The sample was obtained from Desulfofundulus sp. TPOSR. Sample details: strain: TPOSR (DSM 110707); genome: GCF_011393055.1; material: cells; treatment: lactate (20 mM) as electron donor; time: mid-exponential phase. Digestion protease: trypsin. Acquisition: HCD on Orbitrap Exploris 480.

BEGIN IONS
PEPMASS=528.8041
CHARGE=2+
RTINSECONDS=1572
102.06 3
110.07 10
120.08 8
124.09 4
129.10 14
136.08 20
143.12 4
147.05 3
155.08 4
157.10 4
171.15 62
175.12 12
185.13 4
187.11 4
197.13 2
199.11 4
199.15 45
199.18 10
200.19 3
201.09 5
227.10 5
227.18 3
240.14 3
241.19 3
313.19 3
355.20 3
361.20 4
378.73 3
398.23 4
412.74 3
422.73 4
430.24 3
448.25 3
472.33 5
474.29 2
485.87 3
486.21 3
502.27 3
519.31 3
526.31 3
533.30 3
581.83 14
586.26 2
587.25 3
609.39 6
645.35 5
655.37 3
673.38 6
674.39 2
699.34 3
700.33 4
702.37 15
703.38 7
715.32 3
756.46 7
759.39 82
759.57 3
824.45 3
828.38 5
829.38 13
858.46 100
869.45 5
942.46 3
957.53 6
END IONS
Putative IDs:
1. VVVGGGNIWR | 0.99
Modifications: none
Calculated monoisotopic mass: 1055.5876 Da
Error: +5.7 ppm
Cleavages seen: 8 of 9
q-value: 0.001
Measured neutral mass: 1055.594 Da
Termini: one end was not made by the enzyme
What each peak is: {"int. VG-CO": 129.10, "int. VG": 157.10, "a2+": 171.15, "y1+": 175.12, "b2+": 199.15, "int. VVGG": 313.19, "y2+": 361.20, "y3+": 474.29, "y5+": 645.35, "y6+": 702.37, "y7+": 759.39, "y8+": 858.46, "y9+": 957.53}